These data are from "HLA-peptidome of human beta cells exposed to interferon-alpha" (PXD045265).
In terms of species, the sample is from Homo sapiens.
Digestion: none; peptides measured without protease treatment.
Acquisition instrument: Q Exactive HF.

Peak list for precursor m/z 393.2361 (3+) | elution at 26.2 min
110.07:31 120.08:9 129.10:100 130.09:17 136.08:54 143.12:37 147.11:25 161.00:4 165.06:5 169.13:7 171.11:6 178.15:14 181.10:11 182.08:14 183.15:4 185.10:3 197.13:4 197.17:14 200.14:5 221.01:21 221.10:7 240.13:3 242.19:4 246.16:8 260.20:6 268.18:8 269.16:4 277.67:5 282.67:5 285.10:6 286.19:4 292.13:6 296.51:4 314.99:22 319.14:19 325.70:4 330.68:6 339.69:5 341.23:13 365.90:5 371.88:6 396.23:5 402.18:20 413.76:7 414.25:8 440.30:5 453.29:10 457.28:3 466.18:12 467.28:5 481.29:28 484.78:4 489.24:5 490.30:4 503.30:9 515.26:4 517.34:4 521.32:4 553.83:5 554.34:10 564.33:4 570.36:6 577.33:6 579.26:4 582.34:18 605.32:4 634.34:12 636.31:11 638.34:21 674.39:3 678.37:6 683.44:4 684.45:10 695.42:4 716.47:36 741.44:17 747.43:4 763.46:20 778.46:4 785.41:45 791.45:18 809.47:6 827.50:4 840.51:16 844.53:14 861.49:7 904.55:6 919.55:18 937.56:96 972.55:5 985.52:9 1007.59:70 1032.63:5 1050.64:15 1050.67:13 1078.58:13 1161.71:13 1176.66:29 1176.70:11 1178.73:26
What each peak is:
129.10: y1-H2O
130.09: y1-NH3
136.08: imm(Y)
143.12: a2
147.11: y1
171.11: b2
242.19: y2-H2O
260.20: y2
413.76: y7-H2O^2
414.25: y7-NH3^2
457.28: int AKEK
515.26: b5-H2O
517.34: y4
553.83: y9^2
716.47: y6
827.50: y7-NH3
844.53: y7
1007.59: y8
Interpretation: AVYQAKEKLK (0.99)
Formula: C54H92N14O15 | Monoisotopic mass: 1176.6867 Da | Precursor mass error: -0.2 ppm | Intensity explained: 31% | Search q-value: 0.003 | From protein: Mediator of RNA polymerase II transcription subunit 4 (MED4, Q9NPJ6) | Location: 124-133 | Precursor neutral mass: 1176.686 Da | Order not shown by the fragments: A5-K6, E7-K8